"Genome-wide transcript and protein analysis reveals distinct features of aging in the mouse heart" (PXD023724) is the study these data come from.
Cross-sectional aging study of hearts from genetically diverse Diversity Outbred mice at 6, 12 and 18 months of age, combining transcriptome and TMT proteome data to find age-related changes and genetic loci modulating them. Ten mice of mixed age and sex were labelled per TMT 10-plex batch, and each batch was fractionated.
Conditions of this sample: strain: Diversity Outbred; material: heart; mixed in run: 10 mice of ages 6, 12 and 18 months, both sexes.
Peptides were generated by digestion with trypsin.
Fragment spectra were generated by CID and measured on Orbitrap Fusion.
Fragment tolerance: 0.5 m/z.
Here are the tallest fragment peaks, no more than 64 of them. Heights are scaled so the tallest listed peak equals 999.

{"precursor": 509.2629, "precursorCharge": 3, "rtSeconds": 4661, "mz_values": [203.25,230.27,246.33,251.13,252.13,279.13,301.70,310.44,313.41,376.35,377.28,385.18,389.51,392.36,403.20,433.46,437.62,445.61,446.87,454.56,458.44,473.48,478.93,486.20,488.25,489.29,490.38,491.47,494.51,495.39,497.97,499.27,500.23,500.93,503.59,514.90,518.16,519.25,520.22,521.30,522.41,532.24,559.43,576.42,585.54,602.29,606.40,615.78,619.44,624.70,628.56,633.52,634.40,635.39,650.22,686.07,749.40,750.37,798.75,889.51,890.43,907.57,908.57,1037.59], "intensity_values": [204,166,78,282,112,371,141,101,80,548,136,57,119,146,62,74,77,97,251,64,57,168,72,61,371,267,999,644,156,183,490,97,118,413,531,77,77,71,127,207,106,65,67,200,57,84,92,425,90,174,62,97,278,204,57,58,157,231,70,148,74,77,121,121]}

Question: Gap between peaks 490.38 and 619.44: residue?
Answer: The difference is 129.06, which corresponds to glutamate (E), residue mass 129.04.

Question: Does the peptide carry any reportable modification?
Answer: Yes, report a TMT 6/10/11-plex tag on K11.

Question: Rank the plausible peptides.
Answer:
1. FMIELDGTENK[TMT6plex] (confidence 0.99)

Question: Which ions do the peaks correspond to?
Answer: a2 251.13, b2 279.13, y3^2 310.44, y1 376.35, y1 M+1 377.28, y5^2 389.51, b3 392.36, y6^2 446.87, y2 490.38, y7-H2O^2 494.51, b4 521.30, y3 619.44, y9^2 624.70, b5 634.40, b6 749.40, b8-H2O 889.51, b8-H2O M+1 890.43, b8 907.57